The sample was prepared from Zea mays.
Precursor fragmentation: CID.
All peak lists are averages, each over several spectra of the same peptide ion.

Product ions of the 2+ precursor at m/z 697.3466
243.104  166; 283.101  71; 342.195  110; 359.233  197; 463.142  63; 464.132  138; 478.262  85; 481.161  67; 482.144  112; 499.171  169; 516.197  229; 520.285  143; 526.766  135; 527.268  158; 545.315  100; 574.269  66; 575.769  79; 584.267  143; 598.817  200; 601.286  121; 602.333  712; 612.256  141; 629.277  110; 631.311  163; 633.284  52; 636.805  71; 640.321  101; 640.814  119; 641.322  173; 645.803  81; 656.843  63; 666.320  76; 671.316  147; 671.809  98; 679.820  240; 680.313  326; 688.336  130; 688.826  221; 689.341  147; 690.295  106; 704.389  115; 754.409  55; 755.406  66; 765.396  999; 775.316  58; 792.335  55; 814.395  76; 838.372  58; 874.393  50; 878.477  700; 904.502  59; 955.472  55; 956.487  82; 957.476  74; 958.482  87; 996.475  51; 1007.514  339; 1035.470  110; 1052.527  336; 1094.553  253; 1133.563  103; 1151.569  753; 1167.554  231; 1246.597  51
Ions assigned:
m/z 359.233: y3
m/z 545.315: y4
m/z 602.333: y5
m/z 765.396: y6
m/z 878.477: y7
m/z 1007.514: y8
m/z 1094.553: y9
m/z 1151.569: y10
m/z 640.321: y11++
m/z 243.104: b2
m/z 516.197: b5
m/z 629.277: b6
m/z 792.335: b7
m/z 1133.563: y10-H2O
m/z 631.311: y11-H2O++
m/z 283.101: b3-NH3
m/z 499.171: b5-NH3
m/z 612.256: b6-NH3
m/z 775.316: b7-NH3
m/z 601.286: a6
m/z 688.336: precursor-H2O++
m/z 688.826: precursor-NH3++
m/z 640.814: y11++ 13C
m/z 641.322: y11++ 13C2
Assignment: NQGSELYGWLAR
Estimated confidence: secure
Close rivals: none found
Mods: none; Monoisotopic mass: 1392.6786 Da